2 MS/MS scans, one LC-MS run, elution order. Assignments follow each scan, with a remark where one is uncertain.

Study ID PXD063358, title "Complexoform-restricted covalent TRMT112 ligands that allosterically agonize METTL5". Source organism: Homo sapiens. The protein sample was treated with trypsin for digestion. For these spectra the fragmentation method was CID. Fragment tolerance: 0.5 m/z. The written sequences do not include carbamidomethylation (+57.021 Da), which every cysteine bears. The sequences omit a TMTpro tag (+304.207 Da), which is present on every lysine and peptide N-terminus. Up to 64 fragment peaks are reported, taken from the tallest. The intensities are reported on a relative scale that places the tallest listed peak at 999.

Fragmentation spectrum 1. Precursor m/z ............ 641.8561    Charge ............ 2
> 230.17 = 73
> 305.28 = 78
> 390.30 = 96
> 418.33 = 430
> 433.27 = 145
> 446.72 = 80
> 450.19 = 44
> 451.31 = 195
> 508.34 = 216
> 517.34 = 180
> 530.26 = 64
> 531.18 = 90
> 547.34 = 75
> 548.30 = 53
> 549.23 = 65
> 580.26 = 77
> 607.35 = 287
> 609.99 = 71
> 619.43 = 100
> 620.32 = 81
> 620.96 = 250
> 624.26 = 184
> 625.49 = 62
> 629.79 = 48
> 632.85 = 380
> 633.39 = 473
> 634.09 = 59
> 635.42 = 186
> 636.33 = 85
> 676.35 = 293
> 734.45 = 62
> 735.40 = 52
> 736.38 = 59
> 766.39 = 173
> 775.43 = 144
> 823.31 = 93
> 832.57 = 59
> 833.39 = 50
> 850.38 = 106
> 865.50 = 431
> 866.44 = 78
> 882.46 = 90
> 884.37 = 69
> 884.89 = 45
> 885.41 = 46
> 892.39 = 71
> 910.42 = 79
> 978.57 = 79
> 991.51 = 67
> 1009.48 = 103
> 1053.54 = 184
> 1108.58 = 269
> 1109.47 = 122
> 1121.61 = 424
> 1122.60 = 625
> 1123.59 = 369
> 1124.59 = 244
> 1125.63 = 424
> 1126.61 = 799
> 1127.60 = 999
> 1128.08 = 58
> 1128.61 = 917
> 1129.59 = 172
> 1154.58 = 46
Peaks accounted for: 433.27 is b1, 530.26 is b2-NH3, 547.34 is b2, 607.35 is y5, 632.85 is p-H2O++, 676.35 is b3, 736.38 is y6, 823.31 is b4, 832.57 is y7-H2O, 850.38 is y7, 882.46 is a5, 892.39 is b5-H2O, 910.42 is b5, 991.51 is b6-H2O, 1009.48 is b6, 1108.58 is b7, 1109.47 is b7 isotope
Possible identities:
- QNEFSVVR (95%)
Taxon: Homo sapiens
Precursor neutral mass: 1281.698 Da
Residues the ladder does not order: none

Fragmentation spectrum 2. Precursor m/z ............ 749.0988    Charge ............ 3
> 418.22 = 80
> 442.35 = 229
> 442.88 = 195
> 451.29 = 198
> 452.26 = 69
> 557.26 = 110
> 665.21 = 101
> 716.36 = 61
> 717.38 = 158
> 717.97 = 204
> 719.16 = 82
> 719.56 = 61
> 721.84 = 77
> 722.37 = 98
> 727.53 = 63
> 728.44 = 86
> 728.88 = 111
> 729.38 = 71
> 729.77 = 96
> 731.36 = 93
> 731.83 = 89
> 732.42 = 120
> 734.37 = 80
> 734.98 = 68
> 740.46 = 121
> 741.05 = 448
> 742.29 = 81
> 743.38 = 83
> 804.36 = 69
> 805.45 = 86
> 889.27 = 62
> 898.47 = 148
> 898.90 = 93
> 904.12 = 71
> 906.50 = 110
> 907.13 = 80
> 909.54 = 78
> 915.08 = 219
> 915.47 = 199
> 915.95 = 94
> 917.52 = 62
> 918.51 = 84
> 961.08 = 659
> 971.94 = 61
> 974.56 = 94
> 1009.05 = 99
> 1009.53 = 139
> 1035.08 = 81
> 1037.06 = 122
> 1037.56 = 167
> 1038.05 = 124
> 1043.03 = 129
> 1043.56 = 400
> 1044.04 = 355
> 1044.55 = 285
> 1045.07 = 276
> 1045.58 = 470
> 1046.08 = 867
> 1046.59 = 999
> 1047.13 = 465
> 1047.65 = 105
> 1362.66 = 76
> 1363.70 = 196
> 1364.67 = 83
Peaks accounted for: 418.22 is b1, 442.35 is y2++, 451.29 is y1, 452.26 is y1 isotope, 665.21 is y6++, 721.84 is y7++, 743.38 is p-H2O+++, 804.36 is b4, 898.47 is b10++, 917.52 is b5, 1362.66 is b9
Possible identities:
- LQEELSENDKK (50%)
Precursor neutral mass: 2244.275 Da